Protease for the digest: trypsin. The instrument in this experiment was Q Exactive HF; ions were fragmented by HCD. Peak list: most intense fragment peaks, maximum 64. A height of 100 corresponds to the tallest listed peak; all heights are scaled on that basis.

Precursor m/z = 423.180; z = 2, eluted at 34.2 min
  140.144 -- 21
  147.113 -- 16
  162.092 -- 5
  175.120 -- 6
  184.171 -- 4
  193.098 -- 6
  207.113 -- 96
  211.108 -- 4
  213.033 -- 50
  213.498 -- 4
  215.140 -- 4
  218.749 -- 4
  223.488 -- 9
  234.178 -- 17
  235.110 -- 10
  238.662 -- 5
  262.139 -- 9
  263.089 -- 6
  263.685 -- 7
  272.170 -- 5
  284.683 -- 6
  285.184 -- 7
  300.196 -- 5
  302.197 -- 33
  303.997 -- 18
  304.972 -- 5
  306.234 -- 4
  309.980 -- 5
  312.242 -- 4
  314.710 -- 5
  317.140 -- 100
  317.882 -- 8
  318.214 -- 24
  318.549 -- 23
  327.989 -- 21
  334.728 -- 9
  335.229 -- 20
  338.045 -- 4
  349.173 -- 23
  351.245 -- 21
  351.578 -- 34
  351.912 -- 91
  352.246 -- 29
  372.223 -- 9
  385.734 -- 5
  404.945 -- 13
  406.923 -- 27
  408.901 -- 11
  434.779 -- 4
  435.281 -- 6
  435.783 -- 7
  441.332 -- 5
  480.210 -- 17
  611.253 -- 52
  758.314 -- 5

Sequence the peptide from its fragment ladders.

The neutral mass calculated from the precursor m/z 423.180 and charge 2+ is 844.345 Da.

The y ions, taken from the C-terminus, build up from water plus a proton (19.018):
y1 147.113: +128.095 = K
y2 262.139: +115.026 = D
y3 349.173: +87.034 = S
y4 480.210: +131.037 = M
y5 611.253: +131.043 = M
y6 758.314: +147.061 = F
Step from the last y ion to MH+: 87.04 = S

The spectrum matches SFMMSDK, whose calculated mass is 844.346 Da.

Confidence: confident
Ion assignments:
mz,ion
147.11,y(1)
207.11,a(2)
235.11,b(2)
262.14,y(2)
349.17,y(3)
480.21,y(4)
611.25,y(5)
758.31,y(6)